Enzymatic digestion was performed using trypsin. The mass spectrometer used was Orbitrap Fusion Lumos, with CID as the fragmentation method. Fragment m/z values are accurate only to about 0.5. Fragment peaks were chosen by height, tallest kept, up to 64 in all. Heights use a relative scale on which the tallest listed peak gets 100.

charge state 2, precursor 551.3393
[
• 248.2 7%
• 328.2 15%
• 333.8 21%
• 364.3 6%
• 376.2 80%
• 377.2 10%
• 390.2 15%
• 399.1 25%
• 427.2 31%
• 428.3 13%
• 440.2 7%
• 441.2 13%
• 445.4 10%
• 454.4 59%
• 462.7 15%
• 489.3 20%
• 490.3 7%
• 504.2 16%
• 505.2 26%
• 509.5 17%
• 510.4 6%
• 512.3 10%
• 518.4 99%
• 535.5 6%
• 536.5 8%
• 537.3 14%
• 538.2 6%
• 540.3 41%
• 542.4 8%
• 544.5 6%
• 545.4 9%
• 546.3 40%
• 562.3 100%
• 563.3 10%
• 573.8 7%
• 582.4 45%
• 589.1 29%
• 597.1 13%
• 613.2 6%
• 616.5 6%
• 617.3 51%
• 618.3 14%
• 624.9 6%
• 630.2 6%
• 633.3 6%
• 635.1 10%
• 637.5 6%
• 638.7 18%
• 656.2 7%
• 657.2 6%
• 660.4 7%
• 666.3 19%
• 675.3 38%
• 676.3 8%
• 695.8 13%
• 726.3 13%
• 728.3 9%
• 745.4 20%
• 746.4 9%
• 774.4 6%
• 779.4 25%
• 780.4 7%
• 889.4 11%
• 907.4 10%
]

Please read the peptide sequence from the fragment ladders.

With a charge of 2+, the precursor at m/z 551.3393 amounts to 1100.664 Da as a neutral molecule.

Reading from the C-terminal end, the y series starts at water plus a proton (19.018):
y1 376.2: +357.2 = K(+229.16)
y2 505.2: +129.0 = E
y3 562.3: +57.1 = G
y4 675.3: +113.0 = L/I
y5 774.4: +99.1 = V
y6 889.4: +115.0 = D
Remaining mass between the last y ion and MH+: 212.3 = a gap that may be D + P, or L/I + V (this step gives no order)

b ions read from the N-terminal end; the starting point is a proton (1.007):
b(n) 328.2: +327.2 = a gap (residues unknown)
b(n) 427.2: +99.0 = V
b(n) 540.3: +113.1 = L/I
b(n) 726.3: +186.0 = a gap that may be W, or A + D, or E + G, or S + V (this step gives no order)
MH+ - H2O - last b ion: 357.4 = K(+229.16)

Partial sequence: [gap 212.3]DVLGEK(tmt). L = Leu or Ile.

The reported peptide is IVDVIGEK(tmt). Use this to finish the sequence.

IV weighs 212.152, for the gap of 212.3.
The peptide's calculated mass is 1100.664 Da.

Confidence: 0.99
Interpreted peaks: b3 (328.2), y1 (376.2), y1 13C (377.2), b4 (427.2), y6++ (445.4), y2 (505.2), a5 (512.3), b5 (540.3), p-H2O++ (542.4), y3 (562.3), y3 13C (563.3), y4 (675.3), y4 13C (676.3), b7 (726.3), y5 (774.4), y6 (889.4)